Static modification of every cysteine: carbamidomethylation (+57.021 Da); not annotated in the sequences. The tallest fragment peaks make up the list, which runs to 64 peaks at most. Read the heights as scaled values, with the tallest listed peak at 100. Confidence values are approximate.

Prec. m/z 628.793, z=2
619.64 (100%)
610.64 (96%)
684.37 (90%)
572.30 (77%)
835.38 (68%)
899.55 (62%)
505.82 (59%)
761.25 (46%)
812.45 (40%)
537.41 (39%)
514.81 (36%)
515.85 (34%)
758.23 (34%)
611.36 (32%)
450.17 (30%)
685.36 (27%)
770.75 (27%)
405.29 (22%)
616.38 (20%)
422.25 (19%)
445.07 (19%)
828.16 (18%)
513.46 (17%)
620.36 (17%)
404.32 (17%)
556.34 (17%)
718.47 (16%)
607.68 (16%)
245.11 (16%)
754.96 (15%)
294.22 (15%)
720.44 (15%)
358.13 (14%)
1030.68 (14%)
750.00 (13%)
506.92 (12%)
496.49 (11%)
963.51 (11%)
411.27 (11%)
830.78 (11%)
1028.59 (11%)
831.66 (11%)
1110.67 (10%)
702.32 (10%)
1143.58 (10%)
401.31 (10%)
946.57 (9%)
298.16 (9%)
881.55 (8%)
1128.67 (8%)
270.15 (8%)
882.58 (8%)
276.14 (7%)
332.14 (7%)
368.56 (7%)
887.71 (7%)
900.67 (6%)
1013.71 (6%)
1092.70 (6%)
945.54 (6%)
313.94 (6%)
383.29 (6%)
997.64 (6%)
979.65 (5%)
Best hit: [Acetyl]-ADESKFDQFK
How sure: 0.99
Molecular formula: C56H81N13O20; Calculated mass: 1255.5721 Da; Matched intensity: 52%; Bonds covered: 8 of 9; Protein: UPF0337 protein SAV1625 (SAV1625, Q99TM4); Location: 2-11; Order not shown by the fragments: F9-K10
Interpreted peaks: [(294.22, "y2"), (422.25, "y3"), (537.41, "y4"), (684.37, "y5"), (812.45, "y6"), (899.55, "y7"), (450.17, "y7++"), (1028.59, "y8"), (514.81, "y8++"), (1143.58, "y9"), (572.30, "y9++"), (358.13, "b3"), (445.07, "b4"), (720.44, "b6"), (835.38, "b7"), (963.51, "b8"), (276.14, "y2-H2O"), (404.32, "y3-H2O"), (405.29, "y3-NH3"), (702.32, "b6-H2O"), (945.54, "b8-H2O"), (619.64, "parent-H2O++"), (685.36, "y5 isotope"), (900.67, "y7 isotope")]

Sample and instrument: Biological source: Staphylococcus aureus subsp. aureus str. Newman. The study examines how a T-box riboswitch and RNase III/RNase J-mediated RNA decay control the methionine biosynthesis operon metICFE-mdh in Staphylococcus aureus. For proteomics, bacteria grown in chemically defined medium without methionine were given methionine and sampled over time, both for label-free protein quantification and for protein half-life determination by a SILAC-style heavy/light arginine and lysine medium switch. Sample conditions: strain: Newman; material: cells; medium: chemically defined medium without methionine; treatment: methionine addition after methionine deprivation; dose: 10 mM methionine. Digestion: trypsin. Fragment tolerance: 0.5 m/z.